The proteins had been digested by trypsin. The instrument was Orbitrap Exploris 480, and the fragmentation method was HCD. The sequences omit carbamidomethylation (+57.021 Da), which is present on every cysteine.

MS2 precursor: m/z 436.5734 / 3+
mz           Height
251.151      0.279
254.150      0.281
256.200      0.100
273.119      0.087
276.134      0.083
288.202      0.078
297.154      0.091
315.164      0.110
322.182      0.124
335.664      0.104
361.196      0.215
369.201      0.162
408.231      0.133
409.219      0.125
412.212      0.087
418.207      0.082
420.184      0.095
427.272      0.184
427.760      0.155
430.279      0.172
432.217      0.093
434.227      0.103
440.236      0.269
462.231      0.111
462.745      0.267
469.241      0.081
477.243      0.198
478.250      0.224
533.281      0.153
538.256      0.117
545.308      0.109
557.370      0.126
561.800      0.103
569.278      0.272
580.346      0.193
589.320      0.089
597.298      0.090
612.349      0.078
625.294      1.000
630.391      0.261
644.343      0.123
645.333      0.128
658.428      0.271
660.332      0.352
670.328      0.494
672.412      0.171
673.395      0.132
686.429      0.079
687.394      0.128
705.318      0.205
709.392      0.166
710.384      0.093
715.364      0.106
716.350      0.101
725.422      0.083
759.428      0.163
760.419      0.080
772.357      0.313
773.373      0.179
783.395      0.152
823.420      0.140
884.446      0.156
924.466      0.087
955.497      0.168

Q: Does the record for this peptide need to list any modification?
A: No.

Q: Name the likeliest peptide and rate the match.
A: GPVVATLTEAGHR 99%

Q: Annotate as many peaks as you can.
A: 254.150 -> b3, 276.134 -> y5-H2O^2, 335.664 -> y6^2, 369.201 -> y3, 434.227 -> y8-NH3^2, 440.236 -> y4, 469.241 -> y9-H2O^2, 478.250 -> y9^2, 569.278 -> y5, 670.328 -> y6, 783.395 -> y7, 884.446 -> y8, 955.497 -> y9
Apparently also in the isolation window: GKEFQDITNETFKGK, charge 4, m/z 436.22; its peaks: 315.164 -> b3, 462.231 -> b4, 580.346 -> y5, 705.318 -> b6, 709.392 -> y6